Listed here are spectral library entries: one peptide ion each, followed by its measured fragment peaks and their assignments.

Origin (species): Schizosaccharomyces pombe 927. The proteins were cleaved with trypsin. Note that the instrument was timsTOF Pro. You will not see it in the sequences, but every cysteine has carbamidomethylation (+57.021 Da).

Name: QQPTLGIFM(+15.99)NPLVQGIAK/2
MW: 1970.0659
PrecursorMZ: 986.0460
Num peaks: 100
214.093 5
218.149 7 y2
229.072 6
239.117 4 b2-H2O
257.125 7 b2
284.192 5
294.185 5
321.161 4
325.193 7
354.175 5 b3
369.215 8 int. PTLG
370.213 3
371.221 7
388.254 17 y4
389.341 5
420.187 20
420.215 3
422.201 11
437.211 4 b4-H2O
438.200 14 b4-NH3
440.212 8
441.254 5
458.273 3
465.216 4 int. GIFM(+15.99)
476.267 5
479.257 5
496.306 3
499.281 5 y5-NH3
515.344 4
516.279 4
516.316 12 y5
518.312 4
533.267 10
535.280 9 y10-NH3++
543.296 4
549.306 4
550.294 6 b5-H2O
551.285 15 b5-NH3
568.304 8 b5
568.328 4
572.269 5
590.295 10
593.324 4
594.274 4
594.313 4
608.297 12 b6-NH3
608.321 9
608.371 3 int. PLVQGI
612.334 6
615.380 11 y6
615.399 4
625.330 3 b6
629.359 3 int. PTLGIF
630.372 4
670.395 4
676.306 3
703.386 4
709.364 7
721.380 4 b7-NH3
723.364 4
724.417 4
739.426 5
774.417 4
825.518 30 y8
825.537 5
826.979 4
827.942 6
831.915 4
840.484 5
841.671 4
847.935 5
860.470 7
862.469 3
923.005 3
939.561 19 y9
955.043 11
958.074 4
961.471 4
963.523 4
970.493 4
977.509 4
982.928 7
983.603 4
1087.616 4
1100.597 4
1146.588 4
1148.587 5
1199.121 4
1206.624 4
1233.657 7 y11
1271.672 4
1303.669 5
1371.793 3
1403.766 5 y13
1438.785 17
1714.954 100 y16
1889.057 23
1953.058 95
1969.967 6
1971.075 81 precursor
Match confidence: high, 99%

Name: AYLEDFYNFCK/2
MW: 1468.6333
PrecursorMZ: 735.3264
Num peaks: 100
207.113 17 a2
207.119 17
227.062 6
233.753 4
235.114 8
245.091 4
249.440 5
261.145 4
278.160 5
303.173 4
307.139 26 y2
308.105 12 int. FC
319.182 4
348.188 16 b3
358.162 23 int. LED
358.177 7
367.146 4
371.202 4
381.167 5
385.148 7
389.192 3
391.228 4
393.172 4
401.239 5
422.144 9
424.154 8
425.181 15 int. FYN
436.213 7
454.210 41 y3
456.207 8
460.232 3
477.231 10 b4
478.240 9
479.235 3
488.204 6 y7-H2O++
494.157 4
494.202 5
497.206 4 y7++
497.220 6
506.192 6
509.204 4
511.259 3
521.223 6 int. YLED
527.221 7
534.199 16
537.196 4
540.210 4 int. DFYN
541.222 8
549.218 4
551.230 35 y4-NH3
555.205 4 int. EDFY
568.183 3
568.255 56 y4
569.239 7
569.276 5
572.264 4
579.283 7
585.211 10 int. YNFC
589.790 4
592.272 8 b5
613.279 9
645.332 3
662.290 5
666.306 3
669.251 18
669.302 4
669.322 4
687.282 7
689.260 4
695.240 4
700.315 4
702.370 5
710.260 4
714.304 8 y5-NH3
726.833 5
731.318 54 y5
731.340 7
737.373 5
739.486 6
760.422 4
771.311 6
782.348 5
799.295 9
812.415 9
817.316 13
832.363 3
878.384 34 y6
878.432 7
880.398 7
884.390 6 b7-H2O
894.518 5
975.388 4 y7-H2O
993.412 100 y7
1089.458 4
1091.545 4
1105.448 7 y8-NH3
1122.125 4
1122.461 62 y8
1235.540 30 y9
1236.502 4
Match confidence: high, 99%

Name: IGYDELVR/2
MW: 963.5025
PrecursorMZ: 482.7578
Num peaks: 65
245.077 2 int. DE
257.163 1 y2-NH3
269.100 1
305.381 1
336.113 2
358.161 4 int. DEL
370.244 1 y3-NH3
384.188 3
387.273 4 y3
401.211 2
402.128 1
408.140 3 int. YDE
430.259 1
431.190 1 b4-H2O
431.224 1
437.172 2
441.211 1
450.238 1
451.239 1
465.047 1
465.168 2
466.159 1
485.234 2
498.304 3 y4-H2O
502.260 2
503.263 3
504.266 3
505.225 1
516.313 29 y4
516.346 2
524.263 1
527.301 1
532.240 4
540.324 1
543.258 1
551.256 1
559.355 1
579.252 1
595.326 1
613.333 1 y5-H2O
614.335 2
615.320 1
616.352 3
623.373 1
631.340 44 y5
633.333 2
650.319 1
677.402 1
688.366 1
688.388 2
689.364 1
718.405 1
738.383 1
758.373 1
762.411 2
763.420 5
781.361 1
781.418 1
791.405 2
794.407 30 y6
816.394 4
833.420 2 y7-H2O
834.409 3 y7-NH3
850.454 6
851.426 100 y7
Match confidence: high, 99%

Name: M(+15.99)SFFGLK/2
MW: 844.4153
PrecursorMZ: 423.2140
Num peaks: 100
217.096 10
259.936 4
260.195 9 y2
267.145 11
273.101 10
274.088 8
276.005 3
280.157 8
288.116 8
289.114 4
289.208 5
290.112 5
296.155 4
296.182 6
299.100 6
300.166 8
306.123 7
307.149 7
317.217 14 y3
318.147 6 b3-CH4SO
334.143 6
335.134 6
336.162 19
336.171 19
338.175 8
339.077 10
341.700 7
346.151 6
352.159 10
364.164 12
368.803 3
369.053 7
372.216 3
374.159 6
375.171 5
380.266 5
383.145 5
383.256 3
391.803 5
392.160 4
392.182 4
393.171 12
414.193 8
421.152 5
421.197 16
431.176 3
438.217 9
439.196 15 int. SFFG
446.284 5
447.276 4
449.178 37
453.206 7
455.097 5
464.289 100 y4
465.203 7
465.250 6 int. FFGL
466.213 7
473.294 8
474.275 9
475.268 5
476.200 4
476.286 5
501.221 9
502.302 4
502.323 9
506.281 12
514.193 5
521.252 6
522.235 4 b5-CH4SO
527.356 3
535.249 4
536.281 5
541.211 6
554.321 4
571.982 6
576.310 6
583.331 4
584.321 5
588.300 5
597.249 5
611.359 15 y5
612.341 12
612.361 16
621.335 14
643.243 7
664.353 7
666.342 5
672.402 7
673.392 5
682.295 6
698.388 41 y6
698.449 9
708.348 6
708.373 21
720.241 4
736.358 8
744.462 5
752.400 3
802.290 5
944.538 6
Match confidence: high, 99%